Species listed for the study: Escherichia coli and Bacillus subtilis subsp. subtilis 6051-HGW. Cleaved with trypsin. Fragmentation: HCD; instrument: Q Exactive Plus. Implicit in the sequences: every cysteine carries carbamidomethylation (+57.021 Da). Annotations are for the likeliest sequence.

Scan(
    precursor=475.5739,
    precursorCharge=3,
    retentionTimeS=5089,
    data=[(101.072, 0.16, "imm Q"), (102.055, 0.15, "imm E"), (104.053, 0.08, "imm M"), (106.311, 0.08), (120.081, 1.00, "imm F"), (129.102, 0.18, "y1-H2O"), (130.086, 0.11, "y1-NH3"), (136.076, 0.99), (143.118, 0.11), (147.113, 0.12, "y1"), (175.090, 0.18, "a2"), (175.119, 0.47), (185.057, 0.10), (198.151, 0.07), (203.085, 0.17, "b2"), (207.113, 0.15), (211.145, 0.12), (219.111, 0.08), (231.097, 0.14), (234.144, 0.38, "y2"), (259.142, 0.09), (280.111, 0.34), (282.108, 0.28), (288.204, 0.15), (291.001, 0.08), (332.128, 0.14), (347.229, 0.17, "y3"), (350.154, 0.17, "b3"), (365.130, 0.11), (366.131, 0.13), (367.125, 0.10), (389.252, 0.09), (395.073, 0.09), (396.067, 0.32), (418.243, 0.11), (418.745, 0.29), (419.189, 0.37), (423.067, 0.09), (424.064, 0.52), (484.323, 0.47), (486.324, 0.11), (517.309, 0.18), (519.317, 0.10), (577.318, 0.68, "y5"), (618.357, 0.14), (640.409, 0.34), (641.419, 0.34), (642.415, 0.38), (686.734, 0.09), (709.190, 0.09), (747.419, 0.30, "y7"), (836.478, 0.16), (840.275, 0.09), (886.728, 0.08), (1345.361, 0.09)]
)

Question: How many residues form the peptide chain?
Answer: Its length is 13 residues.

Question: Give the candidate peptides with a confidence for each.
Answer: MAFAEQGITELSK, 99%